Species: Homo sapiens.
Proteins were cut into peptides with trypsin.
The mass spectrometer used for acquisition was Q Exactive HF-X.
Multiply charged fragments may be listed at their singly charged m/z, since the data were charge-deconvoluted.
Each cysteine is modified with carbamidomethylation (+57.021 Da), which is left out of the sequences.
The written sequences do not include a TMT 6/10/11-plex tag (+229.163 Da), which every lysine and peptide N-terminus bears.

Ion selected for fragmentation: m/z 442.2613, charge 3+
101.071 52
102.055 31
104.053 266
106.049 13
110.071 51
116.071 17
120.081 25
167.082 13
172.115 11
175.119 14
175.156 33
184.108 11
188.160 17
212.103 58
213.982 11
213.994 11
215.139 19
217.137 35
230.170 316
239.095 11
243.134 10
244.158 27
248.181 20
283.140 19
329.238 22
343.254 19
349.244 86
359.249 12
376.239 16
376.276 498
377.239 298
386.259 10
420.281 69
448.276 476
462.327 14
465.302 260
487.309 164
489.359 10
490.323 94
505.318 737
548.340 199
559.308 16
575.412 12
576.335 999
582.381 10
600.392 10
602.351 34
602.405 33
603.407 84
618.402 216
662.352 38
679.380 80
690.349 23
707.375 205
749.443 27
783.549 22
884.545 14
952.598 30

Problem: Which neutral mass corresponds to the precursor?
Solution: 1323.762 Da; that is (m/z − 1.00728) times 3.

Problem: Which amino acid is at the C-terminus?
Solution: That is lysine (K).

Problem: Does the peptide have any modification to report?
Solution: Nope.

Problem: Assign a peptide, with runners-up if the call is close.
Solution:
1. FAQMLEK - very strong, 99%

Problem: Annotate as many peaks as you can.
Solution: 101.07: imm Q; 102.06: imm E; 104.05: imm M; 120.08: imm F; 215.14: internal LE-CO; 230.17: cleaved tag; 243.13: internal LE; 244.16: y2-H2O++; 349.24: a1+; 359.25: y1-NH3+; 376.28: y1+; 377.24: b1+; 420.28: a2+; 448.28: b2+; 487.31: y2-H2O+; 505.32: y2+; 548.34: a3+; 559.31: b3-NH3+; 576.34: b3+; 600.39: y3-H2O+; 618.40: y3+; 679.38: a4+; 690.35: b4-NH3+; 707.38: b4+; 749.44: y4+

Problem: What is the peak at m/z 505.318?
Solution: What appears at m/z 505.318 is y2+, namely the last 2 residues (EK), charge 1+.

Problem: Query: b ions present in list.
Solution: b1, b2, b3 and b4.

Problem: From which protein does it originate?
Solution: Isocitrate dehydrogenase [NADP], mitochondrial (IDH2, P48735), residues 394 to 400.

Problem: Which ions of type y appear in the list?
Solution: y1, y2, y3 and y4.